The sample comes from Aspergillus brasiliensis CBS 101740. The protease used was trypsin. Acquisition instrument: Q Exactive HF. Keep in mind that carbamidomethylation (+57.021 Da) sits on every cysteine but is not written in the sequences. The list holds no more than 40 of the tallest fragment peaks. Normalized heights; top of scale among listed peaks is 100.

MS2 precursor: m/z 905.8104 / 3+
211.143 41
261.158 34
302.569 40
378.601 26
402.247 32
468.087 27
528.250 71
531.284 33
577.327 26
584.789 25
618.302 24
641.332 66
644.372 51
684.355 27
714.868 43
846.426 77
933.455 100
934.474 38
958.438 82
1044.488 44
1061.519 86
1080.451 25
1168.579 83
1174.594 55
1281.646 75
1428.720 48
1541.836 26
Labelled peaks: 402.247 (y3), 531.284 (y4), 644.372 (y5), 846.426 (y7), 933.455 (y8), 1061.519 (y9), 1174.594 (y10), 958.438 (b8), 528.250 (b9(2+)), 1168.579 (b10), 584.789 (b10(2+)), 1281.646 (b11), 641.332 (b11(2+)), 1428.720 (b12), 714.868 (b12(2+)), 1541.836 (b13), 1044.488 (y9-NH3), 211.143 (internal PI), 261.158 (internal LF)
Proposed peptide: EVDRDTLEPILFLLQSSDIEVQR (0.99)
Chemical formula: C119H195N31O41; Calculated monoisotopic mass: 2714.4127 Da; Explained intensity: 82%; Backbone bonds with an ion: 12 of 22; Taxon: Aspergillus brasiliensis